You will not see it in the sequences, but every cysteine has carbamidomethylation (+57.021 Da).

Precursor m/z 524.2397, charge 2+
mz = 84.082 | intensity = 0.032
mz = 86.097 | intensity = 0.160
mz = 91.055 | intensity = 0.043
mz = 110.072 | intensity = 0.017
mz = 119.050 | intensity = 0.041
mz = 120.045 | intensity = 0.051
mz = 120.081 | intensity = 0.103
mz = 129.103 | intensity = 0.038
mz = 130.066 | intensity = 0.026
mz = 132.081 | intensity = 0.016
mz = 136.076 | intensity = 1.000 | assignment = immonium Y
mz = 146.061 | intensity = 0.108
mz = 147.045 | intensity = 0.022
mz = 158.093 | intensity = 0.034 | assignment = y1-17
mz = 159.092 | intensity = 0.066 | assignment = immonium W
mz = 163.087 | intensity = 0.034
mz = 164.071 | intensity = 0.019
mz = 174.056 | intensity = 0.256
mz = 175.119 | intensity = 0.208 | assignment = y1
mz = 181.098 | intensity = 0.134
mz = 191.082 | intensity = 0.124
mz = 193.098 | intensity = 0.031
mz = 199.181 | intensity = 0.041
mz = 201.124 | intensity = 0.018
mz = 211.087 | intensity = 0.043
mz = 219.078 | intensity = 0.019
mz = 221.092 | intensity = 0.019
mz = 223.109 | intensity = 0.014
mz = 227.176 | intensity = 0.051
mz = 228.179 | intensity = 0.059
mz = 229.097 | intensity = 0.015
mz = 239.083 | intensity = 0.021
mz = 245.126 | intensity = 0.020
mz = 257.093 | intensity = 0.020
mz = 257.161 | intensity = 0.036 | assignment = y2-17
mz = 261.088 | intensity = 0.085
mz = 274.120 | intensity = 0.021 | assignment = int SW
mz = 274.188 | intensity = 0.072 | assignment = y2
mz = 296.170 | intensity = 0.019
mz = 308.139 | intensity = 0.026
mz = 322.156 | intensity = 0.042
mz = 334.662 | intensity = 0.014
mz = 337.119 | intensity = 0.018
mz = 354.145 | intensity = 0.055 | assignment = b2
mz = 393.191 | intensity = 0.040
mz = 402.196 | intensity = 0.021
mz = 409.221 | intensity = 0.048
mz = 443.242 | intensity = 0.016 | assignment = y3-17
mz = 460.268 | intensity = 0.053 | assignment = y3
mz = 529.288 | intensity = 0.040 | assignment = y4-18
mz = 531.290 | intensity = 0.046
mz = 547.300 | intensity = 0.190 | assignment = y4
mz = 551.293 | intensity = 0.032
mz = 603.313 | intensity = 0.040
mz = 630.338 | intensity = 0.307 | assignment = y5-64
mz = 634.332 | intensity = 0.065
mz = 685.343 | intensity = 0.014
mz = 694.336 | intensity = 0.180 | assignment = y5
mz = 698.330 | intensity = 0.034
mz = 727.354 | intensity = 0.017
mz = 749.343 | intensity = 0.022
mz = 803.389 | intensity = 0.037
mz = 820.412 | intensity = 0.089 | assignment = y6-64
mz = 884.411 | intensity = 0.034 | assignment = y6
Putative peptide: YW(kyn)M(ox)SWVR, probable
Elemental formula: C49H66N12O12S
Calculated mass: 1046.4644 Da
Precursor mass error: +0.4 ppm
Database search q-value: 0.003
Protein match: Immunoglobulin heavy variable 3-7 (IGHV3-7, P01780)
Protein's organism: Homo sapiens
Order not fixed by the main ion series: none

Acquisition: The digestion used trypsin. Instrument: Q Exactive HF; fragmentation: HCD.